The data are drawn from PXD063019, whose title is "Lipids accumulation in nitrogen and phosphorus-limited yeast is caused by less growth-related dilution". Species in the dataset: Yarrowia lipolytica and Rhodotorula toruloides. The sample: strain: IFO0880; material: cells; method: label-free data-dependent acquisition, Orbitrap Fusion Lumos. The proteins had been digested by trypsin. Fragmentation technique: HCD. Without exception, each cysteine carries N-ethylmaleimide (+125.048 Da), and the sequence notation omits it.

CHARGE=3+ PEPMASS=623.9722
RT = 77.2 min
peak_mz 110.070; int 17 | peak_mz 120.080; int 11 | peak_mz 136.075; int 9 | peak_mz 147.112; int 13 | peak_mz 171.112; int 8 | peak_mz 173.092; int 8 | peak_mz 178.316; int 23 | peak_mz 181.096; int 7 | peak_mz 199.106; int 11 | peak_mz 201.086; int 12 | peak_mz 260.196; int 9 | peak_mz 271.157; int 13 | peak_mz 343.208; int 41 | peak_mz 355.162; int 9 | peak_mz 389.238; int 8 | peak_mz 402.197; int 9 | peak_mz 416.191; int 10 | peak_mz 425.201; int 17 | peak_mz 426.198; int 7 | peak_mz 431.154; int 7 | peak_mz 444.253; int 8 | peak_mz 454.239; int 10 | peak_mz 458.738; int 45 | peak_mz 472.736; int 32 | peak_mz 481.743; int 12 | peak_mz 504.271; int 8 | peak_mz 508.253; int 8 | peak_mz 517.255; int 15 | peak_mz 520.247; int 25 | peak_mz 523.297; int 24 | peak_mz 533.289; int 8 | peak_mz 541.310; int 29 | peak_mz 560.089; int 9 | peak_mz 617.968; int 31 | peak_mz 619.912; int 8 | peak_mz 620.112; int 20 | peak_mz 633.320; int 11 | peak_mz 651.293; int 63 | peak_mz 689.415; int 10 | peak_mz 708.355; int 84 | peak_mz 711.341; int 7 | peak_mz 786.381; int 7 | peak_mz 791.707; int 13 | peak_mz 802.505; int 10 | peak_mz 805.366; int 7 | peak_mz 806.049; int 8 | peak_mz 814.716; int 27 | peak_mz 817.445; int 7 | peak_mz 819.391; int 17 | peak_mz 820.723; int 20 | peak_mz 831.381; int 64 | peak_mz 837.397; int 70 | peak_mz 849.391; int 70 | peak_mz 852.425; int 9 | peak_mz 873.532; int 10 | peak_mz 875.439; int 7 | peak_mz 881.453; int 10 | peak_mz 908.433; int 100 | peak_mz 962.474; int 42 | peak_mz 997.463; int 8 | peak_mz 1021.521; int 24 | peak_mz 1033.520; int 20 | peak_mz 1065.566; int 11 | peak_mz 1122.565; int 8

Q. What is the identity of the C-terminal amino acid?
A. It is lysine (K).

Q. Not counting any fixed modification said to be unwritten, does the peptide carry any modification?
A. No.

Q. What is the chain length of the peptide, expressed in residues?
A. It has 16 residues.

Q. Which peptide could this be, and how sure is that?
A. SRFEMPTLAEGFDELK, probability 99%

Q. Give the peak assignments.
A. 120.080 immonium F | 147.112 y1 | 171.112 int PT-CO | 173.092 int AE-CO | 181.096 int PT-H2O | 199.106 int PT | 201.086 int AE | 260.196 y2 | 389.238 y3 | 416.191 b7-H2O++ | 425.201 b7++ | 472.736 b8-H2O++ | 481.743 b8++ | 504.271 y4 | 508.253 b9-H2O++ | 517.255 b9++ | 520.247 b4 | 617.968 parent-H2O+++ | 633.320 y5-H2O | 651.293 b5 | 708.355 y6 | 805.366 y14-NH3++ | 819.391 y7-H2O | 831.381 b7-H2O | 837.397 y7 | 849.391 b7 | 908.433 y8 | 962.474 b8 | 1021.521 y9 | 1033.520 b9 | 1122.565 y10